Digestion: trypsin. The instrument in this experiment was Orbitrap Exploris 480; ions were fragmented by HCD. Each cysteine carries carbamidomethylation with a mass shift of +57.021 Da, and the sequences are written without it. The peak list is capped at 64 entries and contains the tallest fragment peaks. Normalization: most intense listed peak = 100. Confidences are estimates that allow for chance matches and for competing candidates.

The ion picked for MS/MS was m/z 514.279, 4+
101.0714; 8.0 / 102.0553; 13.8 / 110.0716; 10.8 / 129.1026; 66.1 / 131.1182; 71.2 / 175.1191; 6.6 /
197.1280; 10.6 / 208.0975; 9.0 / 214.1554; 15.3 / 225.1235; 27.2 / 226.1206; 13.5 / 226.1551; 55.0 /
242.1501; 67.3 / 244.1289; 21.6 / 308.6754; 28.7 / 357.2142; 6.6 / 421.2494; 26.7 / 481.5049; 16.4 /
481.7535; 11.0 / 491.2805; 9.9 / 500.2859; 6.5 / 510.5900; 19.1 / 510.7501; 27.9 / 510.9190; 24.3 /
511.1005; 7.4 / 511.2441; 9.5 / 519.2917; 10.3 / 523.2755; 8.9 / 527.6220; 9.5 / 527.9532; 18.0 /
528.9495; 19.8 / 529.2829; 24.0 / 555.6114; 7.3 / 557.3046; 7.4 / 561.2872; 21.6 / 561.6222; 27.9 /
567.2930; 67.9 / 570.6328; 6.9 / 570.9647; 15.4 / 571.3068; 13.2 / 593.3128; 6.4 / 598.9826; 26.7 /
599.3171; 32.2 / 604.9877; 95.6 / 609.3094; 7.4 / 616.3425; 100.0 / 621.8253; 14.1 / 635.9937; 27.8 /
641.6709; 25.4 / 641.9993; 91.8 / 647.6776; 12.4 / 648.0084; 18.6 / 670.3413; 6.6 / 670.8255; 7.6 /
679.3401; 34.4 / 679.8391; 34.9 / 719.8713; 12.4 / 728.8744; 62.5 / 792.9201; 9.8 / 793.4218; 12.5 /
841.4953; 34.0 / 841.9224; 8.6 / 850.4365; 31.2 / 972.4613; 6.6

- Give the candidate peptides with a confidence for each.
  #1 LQLN[Deamidated]KVDENGTPKPSSLGR - 95%

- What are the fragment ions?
  101.0714 -> imm(Q), 102.0553 -> imm(E), 175.1191 -> y1, 214.1554 -> a2, 225.1235 -> b2-NH3, 226.1551 -> int(PK), 242.1501 -> b2, 244.1289 -> int(N[Deamidated]K), 308.6754 -> y6^2+, 357.2142 -> int(LN[Deamidated]K), 421.2494 -> y8^2+, 491.2805 -> y10-H2O^2+, 500.2859 -> y10^2+, 519.2917 -> y5, 528.9495 -> y15^3+, 529.2829 -> y15^3+ iso1, 557.3046 -> y11^2+, 567.2930 -> y16^3+, 570.6328 -> b16^3+, 599.3171 -> y6-NH3, 604.9877 -> y17^3+, 616.3425 -> y6, 621.8253 -> y12^2+, 647.6776 -> y18^3+, 648.0084 -> y18^3+ iso1, 670.3413 -> y13-H2O^2+, 670.8255 -> y13-NH3^2+, 679.3401 -> y13^2+, 679.8391 -> y13^2+ iso1, 728.8744 -> y14^2+, 792.9201 -> y15^2+, 793.4218 -> y15^2+ iso1, 841.4953 -> y8, 841.9224 -> y16-NH3^2+, 850.4365 -> y16^2+